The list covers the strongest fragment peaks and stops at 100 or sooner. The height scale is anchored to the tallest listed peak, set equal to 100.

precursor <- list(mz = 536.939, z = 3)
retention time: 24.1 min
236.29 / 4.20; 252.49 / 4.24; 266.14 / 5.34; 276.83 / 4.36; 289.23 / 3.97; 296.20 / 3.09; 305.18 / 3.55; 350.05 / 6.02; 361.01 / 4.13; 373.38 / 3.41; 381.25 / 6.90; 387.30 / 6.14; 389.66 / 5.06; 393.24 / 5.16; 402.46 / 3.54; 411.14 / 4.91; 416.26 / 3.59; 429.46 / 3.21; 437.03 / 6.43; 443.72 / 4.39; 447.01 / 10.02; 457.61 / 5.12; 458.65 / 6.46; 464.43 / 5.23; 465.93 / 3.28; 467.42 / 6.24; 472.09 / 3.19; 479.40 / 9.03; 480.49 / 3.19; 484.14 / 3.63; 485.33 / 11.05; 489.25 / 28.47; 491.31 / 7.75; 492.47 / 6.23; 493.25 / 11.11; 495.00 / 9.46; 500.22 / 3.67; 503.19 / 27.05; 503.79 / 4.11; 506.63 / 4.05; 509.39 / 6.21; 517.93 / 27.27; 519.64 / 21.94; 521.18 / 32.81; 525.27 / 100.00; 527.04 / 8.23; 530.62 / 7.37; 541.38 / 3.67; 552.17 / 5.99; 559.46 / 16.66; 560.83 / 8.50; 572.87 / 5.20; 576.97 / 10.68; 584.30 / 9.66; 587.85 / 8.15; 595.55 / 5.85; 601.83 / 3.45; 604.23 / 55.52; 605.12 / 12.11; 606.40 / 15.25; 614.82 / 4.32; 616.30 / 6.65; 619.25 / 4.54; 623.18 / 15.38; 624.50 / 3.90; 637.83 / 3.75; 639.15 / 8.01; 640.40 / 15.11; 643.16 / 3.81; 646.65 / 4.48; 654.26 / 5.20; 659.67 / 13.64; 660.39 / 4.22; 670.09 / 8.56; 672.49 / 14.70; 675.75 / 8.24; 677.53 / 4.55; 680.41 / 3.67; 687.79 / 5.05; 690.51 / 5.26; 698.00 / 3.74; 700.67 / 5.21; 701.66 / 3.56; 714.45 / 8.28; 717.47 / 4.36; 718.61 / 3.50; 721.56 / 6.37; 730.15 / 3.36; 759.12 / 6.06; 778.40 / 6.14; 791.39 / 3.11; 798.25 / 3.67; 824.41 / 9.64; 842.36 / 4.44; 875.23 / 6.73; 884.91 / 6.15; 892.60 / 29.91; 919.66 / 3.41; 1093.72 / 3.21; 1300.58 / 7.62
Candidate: NSKIDYGNLDSLNR [99%]
PTMs: none
Molecular formula: C67H109N21O25
Intensity explained: 23%
Cleavages seen: 6 of 13
Protein: DNA-entry nuclease (endA, F9URZ6)
Residues: 91-104
Measured neutral mass: 1607.795 Da
Peak assignments: 289.23 (y2) | 489.25 (y4) | 604.23 (y5) | 717.47 (y6) | 416.26 (y7 2+) | 640.40 (y11 2+) | 778.40 (b7) | 892.60 (b8) | 447.01 (b8 2+) | 503.19 (b9 2+) | 560.83 (b10 2+) | 605.12 (y5 isotope)

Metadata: The sample derives from Lactiplantibacillus plantarum WCFS1. Sample details: strain: WCFS1; material: culture supernatant proteins; medium: chemically defined medium; extract: TCA precipitation, SDS-PAGE gel slices; genotype: lgt deletion mutant; fraction: gel slice 5. Enzyme: trypsin. Instrument: LTQ Orbitrap, CID. Fragments were measured at unit resolution, so match them within 0.5 m/z.